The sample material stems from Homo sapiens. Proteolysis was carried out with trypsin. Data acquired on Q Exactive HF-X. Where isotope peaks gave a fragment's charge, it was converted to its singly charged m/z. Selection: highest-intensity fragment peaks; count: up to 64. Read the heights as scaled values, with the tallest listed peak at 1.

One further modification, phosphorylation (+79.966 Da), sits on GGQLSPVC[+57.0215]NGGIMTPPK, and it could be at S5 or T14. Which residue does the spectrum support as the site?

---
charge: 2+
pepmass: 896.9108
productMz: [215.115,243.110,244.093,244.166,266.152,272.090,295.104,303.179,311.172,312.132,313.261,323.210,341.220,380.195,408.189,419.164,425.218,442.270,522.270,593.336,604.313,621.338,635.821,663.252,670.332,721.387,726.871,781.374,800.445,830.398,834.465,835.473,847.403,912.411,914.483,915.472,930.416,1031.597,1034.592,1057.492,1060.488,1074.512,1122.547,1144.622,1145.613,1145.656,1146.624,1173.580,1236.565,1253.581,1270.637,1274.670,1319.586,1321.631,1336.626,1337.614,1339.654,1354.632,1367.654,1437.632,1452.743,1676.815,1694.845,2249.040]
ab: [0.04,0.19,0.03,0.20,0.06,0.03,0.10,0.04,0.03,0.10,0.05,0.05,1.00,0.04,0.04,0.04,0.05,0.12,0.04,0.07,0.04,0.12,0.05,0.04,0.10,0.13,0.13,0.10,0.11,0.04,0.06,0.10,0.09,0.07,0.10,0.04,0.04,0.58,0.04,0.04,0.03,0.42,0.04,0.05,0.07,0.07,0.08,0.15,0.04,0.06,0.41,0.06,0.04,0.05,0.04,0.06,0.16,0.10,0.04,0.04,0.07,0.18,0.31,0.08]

The peptide is GGQLS[+79.9663]PVC[+57.0215]NGGIMTPPK; the site is S5. Agreement with y10 at 1074.512, y11 at 1173.580 and y12 at 1270.637 is found for S5 but not for T14.

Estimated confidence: secure, 99%
Fragment annotation:
a3: 215.115
b3: 243.110
y2: 244.166
y3-18: 323.210
y3: 341.220
b5-98: 425.218
y4: 442.270
b6-98: 522.270
b7-98: 621.338
y12^2: 635.821
y13-98^2: 670.332
y14-98^2: 726.871
b8-98: 781.374
y8: 800.445
y9: 914.483
y10-17: 1057.492
y10: 1074.512
b12-98: 1122.547
y11: 1173.580
b13-98: 1253.581
y12: 1270.637
y13-98: 1339.654
b14-98: 1354.632
y13: 1437.632
y14-98: 1452.743